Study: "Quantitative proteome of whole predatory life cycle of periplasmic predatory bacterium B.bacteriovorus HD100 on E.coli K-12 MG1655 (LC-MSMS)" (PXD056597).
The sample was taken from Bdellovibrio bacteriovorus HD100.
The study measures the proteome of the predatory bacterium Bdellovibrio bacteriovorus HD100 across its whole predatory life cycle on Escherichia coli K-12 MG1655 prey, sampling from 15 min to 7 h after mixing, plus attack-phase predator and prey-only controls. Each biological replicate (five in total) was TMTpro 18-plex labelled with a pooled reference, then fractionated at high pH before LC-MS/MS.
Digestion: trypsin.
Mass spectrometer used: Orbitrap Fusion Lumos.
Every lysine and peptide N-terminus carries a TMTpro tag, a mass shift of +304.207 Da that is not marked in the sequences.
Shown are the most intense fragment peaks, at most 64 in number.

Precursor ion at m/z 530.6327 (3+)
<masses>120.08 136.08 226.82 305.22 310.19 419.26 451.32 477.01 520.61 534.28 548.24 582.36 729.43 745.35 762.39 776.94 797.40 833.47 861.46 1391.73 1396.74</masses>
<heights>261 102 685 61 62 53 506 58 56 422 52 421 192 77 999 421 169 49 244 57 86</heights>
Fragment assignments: 451.32 is y1, 582.36 is y2, 729.43 is y3, 419.26 is b1, 534.28 is b2, 762.39 is b4, 861.46 is b5, 833.47 is a5, 120.08 is imm F, 305.22 is tag ion
Ranked matches:
* NDIDVFMK [0.99]
Calculated monoisotopic mass: 1588.8780 Da
Precursor error: -1.1 ppm
Intensity explained: 64%
Bond coverage: 6 of 7
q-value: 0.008
Protein match: Thiol:disulfide interchange protein tlpA (resA, Q6MJ38)
Species: Bdellovibrio bacteriovorus